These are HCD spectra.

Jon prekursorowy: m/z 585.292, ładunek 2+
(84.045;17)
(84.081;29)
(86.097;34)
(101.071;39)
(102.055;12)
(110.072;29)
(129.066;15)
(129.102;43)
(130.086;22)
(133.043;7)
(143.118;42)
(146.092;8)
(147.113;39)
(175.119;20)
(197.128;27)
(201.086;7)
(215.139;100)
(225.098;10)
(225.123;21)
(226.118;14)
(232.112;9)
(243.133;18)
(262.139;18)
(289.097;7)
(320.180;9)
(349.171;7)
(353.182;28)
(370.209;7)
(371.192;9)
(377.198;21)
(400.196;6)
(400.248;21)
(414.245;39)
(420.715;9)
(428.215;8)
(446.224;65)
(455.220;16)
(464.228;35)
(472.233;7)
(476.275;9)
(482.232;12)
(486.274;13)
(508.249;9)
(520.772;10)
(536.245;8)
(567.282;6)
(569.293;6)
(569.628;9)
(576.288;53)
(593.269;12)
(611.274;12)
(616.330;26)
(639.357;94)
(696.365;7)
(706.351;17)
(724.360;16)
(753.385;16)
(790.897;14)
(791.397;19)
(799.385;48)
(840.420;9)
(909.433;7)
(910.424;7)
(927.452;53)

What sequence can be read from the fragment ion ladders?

The neutral mass of the precursor (m/z 585.292, 2+) is 1168.569 Da.

y fragments, read from the C-terminus, starting with one water and one proton (19.018):
y1 147.113: +128.095 = K
y2 262.139: +115.026 = D
y3 349.171: +87.032 = S
y4 446.224: +97.053 = P
y6 616.330: +170.106 = a gap consistent with A + V, or G + L/I
y7 753.385: +137.055 = H
y8 840.420: +87.035 = S
y9 927.452: +87.032 = S
From the last y ion to the whole peptide (MH+): 242.12 = a gap consistent with E + L/I, or K + N

With a proton (1.007) as the starting point, the b ladder from the N-terminus reads:
b2 243.133: +242.126 = a gap consistent with E + L/I, or K + N
b? 611.274: +368.141 = a stretch that the mass alone does not identify
b? 724.360: +113.086 = L/I

b 611.274 plus y 616.330 differs from the neutral mass plus two protons by 57.02 = G

That gives [242.126 Da]SSHGLPSDK; these steps do not settle the rest. Leu and Ile weigh the same, so both are written L.

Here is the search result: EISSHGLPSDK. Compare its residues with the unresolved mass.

Gap 242.126 -> EI (242.127)
Whole peptide: calculated 1168.572 Da, measured 1168.569.

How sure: very high, 99%
Fragment assignments: [(84.045, "E-H2O immonium"), (84.081, "K-NH3 immonium"), (86.097, "L/I immonium"), (102.055, "a1"), (110.072, "H immonium"), (129.102, "y1-H2O"), (130.086, "y1-NH3"), (147.113, "y1"), (215.139, "a2"), (225.098, "internal SH"), (225.123, "b2-H2O"), (243.133, "b2"), (262.139, "y2"), (349.171, "y3"), (377.198, "y7++"), (420.715, "y8++"), (428.215, "y4-H2O"), (446.224, "y4"), (455.220, "y9-H2O++"), (464.228, "y9++"), (520.772, "y10++"), (536.245, "b5-H2O"), (576.288, "parent-H2O++"), (593.269, "b6-H2O"), (611.274, "b6"), (616.330, "y6"), (696.365, "a7"), (706.351, "b7-H2O"), (724.360, "b7"), (753.385, "y7"), (840.420, "y8"), (909.433, "y9-H2O"), (910.424, "y9-NH3"), (927.452, "y9")]